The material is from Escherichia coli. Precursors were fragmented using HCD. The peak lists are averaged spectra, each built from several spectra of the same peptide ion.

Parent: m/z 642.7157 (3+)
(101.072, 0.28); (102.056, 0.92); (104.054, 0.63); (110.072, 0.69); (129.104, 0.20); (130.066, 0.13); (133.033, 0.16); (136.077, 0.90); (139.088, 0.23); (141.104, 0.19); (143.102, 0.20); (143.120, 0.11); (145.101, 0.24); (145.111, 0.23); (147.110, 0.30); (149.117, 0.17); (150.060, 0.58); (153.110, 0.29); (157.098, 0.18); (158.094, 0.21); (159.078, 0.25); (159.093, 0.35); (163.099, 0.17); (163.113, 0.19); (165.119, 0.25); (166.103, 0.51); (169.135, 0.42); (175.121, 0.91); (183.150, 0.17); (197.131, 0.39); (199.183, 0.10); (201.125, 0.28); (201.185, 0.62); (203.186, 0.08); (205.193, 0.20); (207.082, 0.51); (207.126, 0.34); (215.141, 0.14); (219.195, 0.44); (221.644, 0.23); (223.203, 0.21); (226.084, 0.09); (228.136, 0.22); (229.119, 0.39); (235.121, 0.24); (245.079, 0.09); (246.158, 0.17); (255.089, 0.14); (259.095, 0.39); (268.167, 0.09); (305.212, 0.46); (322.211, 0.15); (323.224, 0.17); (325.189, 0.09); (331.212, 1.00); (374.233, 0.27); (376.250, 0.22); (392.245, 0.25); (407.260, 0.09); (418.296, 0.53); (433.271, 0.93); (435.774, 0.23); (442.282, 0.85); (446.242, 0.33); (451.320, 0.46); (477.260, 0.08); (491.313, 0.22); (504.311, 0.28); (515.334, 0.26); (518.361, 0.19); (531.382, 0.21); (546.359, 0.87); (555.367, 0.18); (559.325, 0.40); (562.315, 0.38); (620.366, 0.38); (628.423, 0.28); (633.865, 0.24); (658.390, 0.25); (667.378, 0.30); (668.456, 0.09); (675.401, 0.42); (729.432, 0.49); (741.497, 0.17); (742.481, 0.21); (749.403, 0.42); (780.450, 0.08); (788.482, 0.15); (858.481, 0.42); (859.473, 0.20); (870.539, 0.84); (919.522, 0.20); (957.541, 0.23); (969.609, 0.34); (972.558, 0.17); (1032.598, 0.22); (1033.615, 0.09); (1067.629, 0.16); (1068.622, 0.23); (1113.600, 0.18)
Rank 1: [+304.2054]-QLPVAGVVEAVIDGVR 99%
PTMs: an iTRAQ 8-plex tag on the N-terminus | Intensity explained: 32% | Protein match: Adenosine deaminase (add, P22333) | Taxon: Escherichia coli | Order taken from the database: P3-V4, A5-G6, G14-V15
Fragment ions:
* 101.07 = imm Q
* 102.06 = imm E
* 158.09 = y1-NH3
* 175.12 = y1
* 228.14 = internal-VAG
* 268.17 = internal-PVA
* 305.21 = cleaved tag
* 325.19 = internal-PVAG
* 331.21 = y3
* 433.27 = b1
* 446.24 = y4
* 518.36 = a2
* 546.36 = b2
* 559.33 = y5
* 633.87 = y13-NH3++
* 658.39 = y6
* 729.43 = y7
* 742.48 = b4
* 858.48 = y8
* 859.47 = y8 M+1
* 870.54 = b6
* 957.54 = y9
* 969.61 = b7